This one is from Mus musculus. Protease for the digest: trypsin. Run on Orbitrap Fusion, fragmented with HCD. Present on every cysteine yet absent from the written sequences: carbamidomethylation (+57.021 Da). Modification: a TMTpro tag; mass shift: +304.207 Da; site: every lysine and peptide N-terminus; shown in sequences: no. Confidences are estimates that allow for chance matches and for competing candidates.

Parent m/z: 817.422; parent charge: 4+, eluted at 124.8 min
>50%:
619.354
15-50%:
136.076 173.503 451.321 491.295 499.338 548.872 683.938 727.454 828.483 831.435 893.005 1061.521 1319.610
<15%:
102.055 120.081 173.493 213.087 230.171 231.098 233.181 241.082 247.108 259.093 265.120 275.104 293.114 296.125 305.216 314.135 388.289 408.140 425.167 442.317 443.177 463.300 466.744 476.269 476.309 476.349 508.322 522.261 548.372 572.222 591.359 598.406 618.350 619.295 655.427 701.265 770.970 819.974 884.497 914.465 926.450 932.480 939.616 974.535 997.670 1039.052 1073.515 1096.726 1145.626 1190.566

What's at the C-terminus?
Lysine (K).

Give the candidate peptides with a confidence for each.
- WQPDTEEEYEDSSGNVVNKK (0.99)

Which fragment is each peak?
immonium E: 102.055
immonium Y: 136.076
int PD: 213.087
int TE: 231.098
int EE-H2O: 241.082
int EE: 259.093
int EY-CO: 265.120
int EY-H2O: 275.104
int EY: 293.114
int PDT-H2O: 296.125
cleaved tag: 305.216
int PDT: 314.135
int YED: 408.140
y_2++: 442.317
int PDTE: 443.177
y_1: 451.321
a_1: 463.300
b_1: 491.295
y_3++: 499.338
y_4++: 548.872
int PDTEE: 572.222
a_2: 591.359
y_5++: 598.406
b_2: 619.354
y_6++: 655.427
y_7++: 683.938
int PDTEEE: 701.265
y_8++: 727.454
y_9++: 770.970
y_10-NH3++: 819.974
y_10++: 828.483
b_4: 831.435
y_11-NH3++: 884.497
y_11++: 893.005
b_5-H2O: 914.465
b_5: 932.480
y_12++: 974.535
y_3: 997.670
y_13++: 1039.052
b_6: 1061.521
y_4: 1096.726
b_7: 1190.566
b_8: 1319.610

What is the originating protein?
Splicing factor 3A subunit 3 (Sf3a3, Q9D554), residues 471 to 490.

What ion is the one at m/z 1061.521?
At m/z 1061.521 the ion is b_6, which denotes the first 6 residues (WQPDTE), charge 1+.